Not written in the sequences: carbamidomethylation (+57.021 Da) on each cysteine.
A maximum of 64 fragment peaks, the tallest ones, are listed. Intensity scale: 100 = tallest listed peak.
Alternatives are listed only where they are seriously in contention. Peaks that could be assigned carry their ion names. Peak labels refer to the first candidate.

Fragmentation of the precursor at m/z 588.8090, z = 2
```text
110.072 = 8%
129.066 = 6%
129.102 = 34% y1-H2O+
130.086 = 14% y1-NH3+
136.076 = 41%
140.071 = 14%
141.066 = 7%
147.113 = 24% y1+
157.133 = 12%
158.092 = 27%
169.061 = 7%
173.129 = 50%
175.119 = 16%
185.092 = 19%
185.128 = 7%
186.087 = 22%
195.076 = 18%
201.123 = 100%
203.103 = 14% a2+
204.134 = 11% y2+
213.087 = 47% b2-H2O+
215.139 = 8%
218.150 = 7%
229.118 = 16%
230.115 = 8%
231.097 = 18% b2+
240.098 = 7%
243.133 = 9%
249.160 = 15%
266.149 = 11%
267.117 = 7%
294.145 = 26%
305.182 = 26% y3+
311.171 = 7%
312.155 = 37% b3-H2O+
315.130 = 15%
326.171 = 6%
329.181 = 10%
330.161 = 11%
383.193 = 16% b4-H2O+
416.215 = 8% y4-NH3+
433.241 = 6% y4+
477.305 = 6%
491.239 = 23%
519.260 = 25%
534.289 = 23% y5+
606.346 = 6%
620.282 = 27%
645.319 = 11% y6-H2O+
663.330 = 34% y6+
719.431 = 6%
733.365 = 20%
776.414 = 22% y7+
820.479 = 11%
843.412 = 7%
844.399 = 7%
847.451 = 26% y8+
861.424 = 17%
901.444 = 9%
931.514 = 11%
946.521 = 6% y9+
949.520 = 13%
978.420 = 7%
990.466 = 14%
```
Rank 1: ETVAIETQTGK
Assignment confidence: confident
Intensity explained: 34%
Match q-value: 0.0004
Stretches of unproven order: E1-T2

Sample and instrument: The study's record names Spodoptera frugiperda and Trichoplusia ni. Sample details: strain: Sf21; material: cells; extract: tryptic peptides, high pH reversed-phase prefractionated; method: MaxQuant Andromeda peak list, HCD FTMS. Digestion protease: trypsin. Processing: isotope clusters collapsed and converted to charge 1; other peaks left as measured.